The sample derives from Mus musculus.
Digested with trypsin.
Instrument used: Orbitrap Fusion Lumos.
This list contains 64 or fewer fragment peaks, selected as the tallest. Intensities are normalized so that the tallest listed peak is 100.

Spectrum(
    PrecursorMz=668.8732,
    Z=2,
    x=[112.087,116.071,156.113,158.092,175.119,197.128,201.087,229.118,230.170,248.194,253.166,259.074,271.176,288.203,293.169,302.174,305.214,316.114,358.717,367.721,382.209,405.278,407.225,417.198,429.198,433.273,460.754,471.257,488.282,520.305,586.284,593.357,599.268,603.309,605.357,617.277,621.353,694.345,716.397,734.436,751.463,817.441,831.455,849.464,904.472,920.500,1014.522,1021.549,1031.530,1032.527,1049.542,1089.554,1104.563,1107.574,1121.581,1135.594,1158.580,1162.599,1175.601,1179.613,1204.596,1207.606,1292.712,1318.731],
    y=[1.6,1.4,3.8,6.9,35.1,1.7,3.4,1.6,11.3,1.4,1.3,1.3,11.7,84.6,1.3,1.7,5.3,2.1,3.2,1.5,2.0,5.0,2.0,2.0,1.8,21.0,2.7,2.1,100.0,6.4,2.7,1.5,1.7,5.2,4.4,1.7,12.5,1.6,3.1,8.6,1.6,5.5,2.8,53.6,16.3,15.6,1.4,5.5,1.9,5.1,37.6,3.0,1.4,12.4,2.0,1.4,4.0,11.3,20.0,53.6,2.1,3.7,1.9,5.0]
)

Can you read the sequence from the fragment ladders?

Given a precursor m/z of 668.8732 and a charge of 2+, the neutral mass equals 1335.732 Da.

Stepping through the y ions from the C-terminus, beginning from water plus a proton (19.018):
y1 175.119: +156.101 = R
y2 288.203: +113.084 = L/I
y4 488.282: +200.079 = a mass that would fit A + E, or C + P
y5 603.309: +115.027 = D
y6 716.397: +113.088 = L/I
y7 817.441: +101.044 = T
y8 904.472: +87.031 = S
MH+ exceeds the last y ion by 432.27, corresponding to Q with the terminal +304.21

Stepping through the b ions from the N-terminus, beginning from a proton (1.007):
b1 433.273: +432.266 = Q with the terminal +304.21
b2 520.305: +87.032 = S
b3 621.353: +101.048 = T
b4 734.436: +113.083 = L/I
b5 849.464: +115.028 = D
b6 920.500: +71.036 = A
b7 1049.542: +129.042 = E
MH+ less water exceeds the last b ion by 269.19, corresponding to a mass that would fit L/I + R

The spectrum matches [+304.2071]-QSTLDAEIR, whose calculated mass is 1335.732 Da. These steps cannot tell L from I.

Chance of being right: 99%
Annotated peaks:
mz,ion
488.28,y4+
288.20,y2+
849.46,b5+
1049.54,b7+
175.12,y1+
433.27,b1+
904.47,y8+
920.50,b6+
621.35,b3+
271.18,y2-NH3+
734.44,b4+
158.09,y1-NH3+
520.31,b2+
1021.55,a7+
817.44,y7+
305.21,intact tag
603.31,y5+
405.28,a1+
201.09,AE internal
716.40,y6+
831.46,b5-H2O+
586.28,y5-NH3+
316.11,DAE internal
471.26,y4-NH3+
417.20,STLD internal
1031.53,b7-H2O+
429.20,LDAE internal
112.09,imm. R-NH3
229.12,LD internal
593.36,a3+